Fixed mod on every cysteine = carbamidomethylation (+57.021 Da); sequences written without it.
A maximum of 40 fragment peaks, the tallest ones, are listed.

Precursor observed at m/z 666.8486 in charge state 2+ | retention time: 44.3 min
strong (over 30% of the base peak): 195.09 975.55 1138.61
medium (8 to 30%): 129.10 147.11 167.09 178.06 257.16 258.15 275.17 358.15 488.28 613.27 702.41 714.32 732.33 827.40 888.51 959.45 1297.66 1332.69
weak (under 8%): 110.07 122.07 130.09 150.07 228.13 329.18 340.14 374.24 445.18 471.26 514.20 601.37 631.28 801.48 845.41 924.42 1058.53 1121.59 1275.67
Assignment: GHYSSVTINVQK - 99%
Molecular formula: C58H93N17O19
Precursor error: -0.5 ppm
Backbone bonds with an ion: 11 of 11
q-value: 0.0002
Observed mass: 1331.683 Da
Peptide ends: one end was not made by the enzyme
Residues whose order the peaks leave open: none
Interpreted peaks: 110.07: imm. H; 129.10: y1-H2O; 130.09: y1-NH3; 147.11: y1; 167.09: a2; 195.09: b2; 228.13: int. IN; 257.16: y2-H2O; 258.15: y2-NH3; 275.17: y2; 329.18: int. TIN; 340.14: b3-H2O; 358.15: b3; 374.24: y3; 445.18: b4; 471.26: y4-NH3; 488.28: y4; 514.20: b5-H2O; 601.37: y5; 613.27: b6-H2O; 631.28: b6; 702.41: y6; 714.32: b7-H2O; 732.33: b7; 801.48: y7; 827.40: b8-H2O; 845.41: b8; 888.51: y8; 959.45: b9; 975.55: y9; 1058.53: b10; 1121.59: y10-NH3; 1138.61: y10; 1275.67: y11; 1332.69: parent

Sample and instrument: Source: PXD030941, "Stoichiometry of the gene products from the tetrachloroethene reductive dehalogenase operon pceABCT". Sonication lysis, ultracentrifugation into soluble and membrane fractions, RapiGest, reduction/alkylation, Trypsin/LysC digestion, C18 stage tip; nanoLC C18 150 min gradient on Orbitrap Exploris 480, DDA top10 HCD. The proteins were cleaved with trypsin. Instrument | Orbitrap Exploris 480.